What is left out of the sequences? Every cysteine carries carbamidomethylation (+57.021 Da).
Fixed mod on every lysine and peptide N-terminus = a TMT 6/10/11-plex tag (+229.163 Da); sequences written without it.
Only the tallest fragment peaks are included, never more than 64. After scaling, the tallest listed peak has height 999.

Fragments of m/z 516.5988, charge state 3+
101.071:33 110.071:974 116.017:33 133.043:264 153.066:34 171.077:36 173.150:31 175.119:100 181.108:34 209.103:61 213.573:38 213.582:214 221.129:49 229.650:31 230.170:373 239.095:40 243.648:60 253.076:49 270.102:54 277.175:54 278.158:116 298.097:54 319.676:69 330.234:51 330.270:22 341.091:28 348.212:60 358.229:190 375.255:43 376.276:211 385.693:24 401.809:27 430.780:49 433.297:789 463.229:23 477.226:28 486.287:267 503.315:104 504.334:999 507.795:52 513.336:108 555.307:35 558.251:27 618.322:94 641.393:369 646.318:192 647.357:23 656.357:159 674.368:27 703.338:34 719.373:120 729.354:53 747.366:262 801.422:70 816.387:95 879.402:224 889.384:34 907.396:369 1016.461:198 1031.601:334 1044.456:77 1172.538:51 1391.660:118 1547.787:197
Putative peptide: QQCTCHAGK
Confidence: high
Modified residues: only the fixed ones
Chemical formula: C57[13C]8H108N18[15N]2O19S2
Theoretical neutral mass: 1546.7750 Da
Intensity explained: 73%
Bond coverage: 8 of 8
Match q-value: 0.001
Protein: IgGFc-binding protein (FCGBP, Q9Y6R7)
Protein positions: 1607-1615
Observed mass: 1546.775 Da
Order taken from the database: none
Ions assigned:
101.071 33 immonium Q
110.071 974 immonium H
116.017 33 ?
133.043 264 immonium C(cam)
153.066 34 ?
171.077 36 ?
173.150 31 ?
175.119 100 ?
181.108 34 internal HA-CO
209.103 61 internal HA
213.573 38 ?
213.582 214 ?
221.129 49 ?
229.650 31 ?
230.170 373 cleaved tag
239.095 40 ?
243.648 60 ?
253.076 49 ?
270.102 54 internal CH-CO
277.175 54 ?
278.158 116 ?
298.097 54 internal CH
319.676 69 ?
330.234 51 a1
330.270 22 ?
341.091 28 ?
348.212 60 ?
358.229 190 b1
375.255 43 ?
376.276 211 y1
385.693 24 ?
401.809 27 ?
430.780 49 ?
433.297 789 y2
463.229 23 ?
477.226 28 ?
486.287 267 b2
503.315 104 ?
504.334 999 y3
507.795 52 ?
513.336 108 ?
555.307 35 ?
558.251 27 b7²⁺
618.322 94 a3
641.393 369 y4
646.318 192 b3
647.357 23 ?
656.357 159 ?
674.368 27 ?
703.338 34 ?
719.373 120 a4
729.354 53 b4-H2O
747.366 262 b4
801.422 70 y5
816.387 95 ?
879.402 224 a5
889.384 34 b5-H2O
907.396 369 b5
1016.461 198 a6
1031.601 334 ?
1044.456 77 b6
1172.538 51 ?
1391.660 118 ?
1547.787 197 precursor

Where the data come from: organism=Homo sapiens. Conditions of this sample: material: esophageal biopsy; multiplexed: Barrett's esophagus, paired adjacent normal and non-Barrett's control biopsies. Peptides were produced with trypsin as the protease. Tandem mass spectra were obtained on Q Exactive HF-X. Charge deconvolution was applied to those fragments whose charge was readable.